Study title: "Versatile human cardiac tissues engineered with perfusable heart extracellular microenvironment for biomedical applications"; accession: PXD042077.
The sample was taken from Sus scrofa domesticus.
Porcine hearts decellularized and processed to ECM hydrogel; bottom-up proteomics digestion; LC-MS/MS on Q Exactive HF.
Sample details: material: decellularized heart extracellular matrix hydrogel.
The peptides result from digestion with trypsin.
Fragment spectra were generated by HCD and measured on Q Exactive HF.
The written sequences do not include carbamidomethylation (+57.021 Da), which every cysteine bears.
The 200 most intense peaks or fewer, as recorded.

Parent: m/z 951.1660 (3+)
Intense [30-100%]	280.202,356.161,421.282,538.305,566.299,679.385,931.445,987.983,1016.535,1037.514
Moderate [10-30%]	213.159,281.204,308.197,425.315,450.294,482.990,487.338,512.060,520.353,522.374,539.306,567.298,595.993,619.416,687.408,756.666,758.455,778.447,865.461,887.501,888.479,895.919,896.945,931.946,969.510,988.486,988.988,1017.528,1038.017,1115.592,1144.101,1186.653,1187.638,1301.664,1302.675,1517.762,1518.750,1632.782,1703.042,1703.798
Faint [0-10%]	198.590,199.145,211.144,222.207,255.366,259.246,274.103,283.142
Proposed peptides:
- (pyro)-QFPPILVVLASADSEDAVEEAAEALRK (firm)
Theoretical neutral mass: 2850.4651 Da; Mass error: +3.9 ppm; Matched intensity: 69%; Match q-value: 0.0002
Peak assignments: 199.145 -> internal VV; 211.144 -> internal PI; 213.159 -> internal LV; 274.103 -> internal SAD; 308.197 -> internal PPI; 356.161 -> b3; 421.282 -> internal PPIL; 425.315 -> internal ILVV; 487.338 -> y4; 520.353 -> internal PPILV; 538.305 -> a5; 539.306 -> a5 M+1; 566.299 -> b5; 567.298 -> b5 M+1; 619.416 -> internal PPILVV; 679.385 -> b6; 687.408 -> y6; 758.455 -> y7; 778.447 -> b7; 887.501 -> y8; 895.919 -> y17^2+; 931.445 -> y18^2+; 931.946 -> y18^2+ M+1; 987.983 -> y19^2+; 988.486 -> y19^2+ M+1; 988.988 -> y19^2+ M+2; 1016.535 -> y9; 1037.514 -> y20^2+; 1038.017 -> y20^2+ M+1; 1115.592 -> y10; 1186.653 -> y11; 1301.664 -> y12; 1302.675 -> y12 M+1; 1517.762 -> y14; 1632.782 -> y15; 1703.798 -> y16